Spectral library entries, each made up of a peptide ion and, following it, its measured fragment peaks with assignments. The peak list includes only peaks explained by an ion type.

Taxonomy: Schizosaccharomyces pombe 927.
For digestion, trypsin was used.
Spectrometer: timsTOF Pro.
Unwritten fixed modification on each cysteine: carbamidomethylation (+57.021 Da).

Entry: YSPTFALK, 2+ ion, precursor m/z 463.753
219.1119 18 FA internal
223.1067 83 a2
249.1219 91 TF internal
251.1039 16 b2
260.1966 94 y2
320.1588 143 a3
328.1644 127 PTF-H2O internal
330.1420 31 b3-H2O
331.2331 182 y3
346.1754 179 PTF internal
417.2127 434 PTFA internal
433.2452 24 TFAL internal
460.2906 13 y4-H2O
478.3024 303 y4
530.2949 167 PTFAL internal
561.3375 41 y5-H2O
579.3497 430 y5
658.3930 86 y6-H2O
667.3091 15 b6
676.4024 999 y6
763.4374 330 y7
Match probability: 0.99

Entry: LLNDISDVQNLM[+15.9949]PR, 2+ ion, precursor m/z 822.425
272.1696 133 y2
456.2446 999 b4
532.2911 147 y4
569.3292 204 b5
586.2980 214 y10-NH3^2
646.3344 380 y5
988.4876 724 y8
1011.5148 232 y9-CH4SO
1012.5231 270 y9-CH4SO iso1
1075.5210 756 y9
Match probability: 0.99

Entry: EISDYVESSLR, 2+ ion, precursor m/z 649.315
312.1492 76 b3-H2O
330.1636 54 b3
427.1819 212 b4-H2O
445.1959 56 b4
462.2689 173 y4
575.7938 57 y10-H2O^2
591.3098 978 y5
690.3774 999 y6
853.4468 195 y7
968.4766 133 y8
1055.5039 385 y9
Match probability: 0.99

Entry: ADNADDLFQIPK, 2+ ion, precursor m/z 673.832
244.1668 125 y2
283.0999 216 b3-H2O
301.1113 265 b3
344.1460 356 DDL internal
357.2475 311 y3
373.2354 128 y6^2
416.1429 140 DNAD internal
468.2772 119 y4-NH3
479.2497 170 y8-H2O^2
485.3080 708 y4
487.1802 216 b5
502.3004 176 LFQI internal
585.1761 475 b6-NH3
632.3770 447 y5
697.2759 293 b7-H2O
698.2554 200 b7-NH3
860.4814 293 y7
958.5068 208 y8-NH3
975.5107 999 y8
1029.5343 163 y9-NH3
1046.5450 200 y9
1143.5652 128 y10-NH3
1160.5819 120 y10
Match probability: 0.99